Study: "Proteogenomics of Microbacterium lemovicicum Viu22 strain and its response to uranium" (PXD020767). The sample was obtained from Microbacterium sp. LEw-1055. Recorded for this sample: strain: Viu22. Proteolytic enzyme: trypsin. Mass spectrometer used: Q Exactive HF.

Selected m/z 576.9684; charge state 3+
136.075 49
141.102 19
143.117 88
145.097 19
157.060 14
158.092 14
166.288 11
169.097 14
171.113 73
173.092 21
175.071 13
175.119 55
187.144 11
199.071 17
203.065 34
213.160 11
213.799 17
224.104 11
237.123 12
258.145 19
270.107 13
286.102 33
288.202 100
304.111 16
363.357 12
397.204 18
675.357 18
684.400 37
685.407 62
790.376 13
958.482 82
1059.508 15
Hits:
1. VAESAVLTPADVTHYR (90%)
Elemental formula: C76H121N21O25
Monoisotopic mass: 1727.8842 Da
Error: -0.5 ppm
Intensity explained: 50%
Bonds covered: 6 of 15
Interpreted peaks: 136.075 imm. Y, 141.102 PA-CO internal, 143.117 a2, 158.092 y1-NH3, 169.097 PA internal, 171.113 b2, 175.119 y1, 213.160 VL internal, 258.145 SAV internal, 675.357 y5, 790.376 y6, 958.482 y8, 1059.508 y9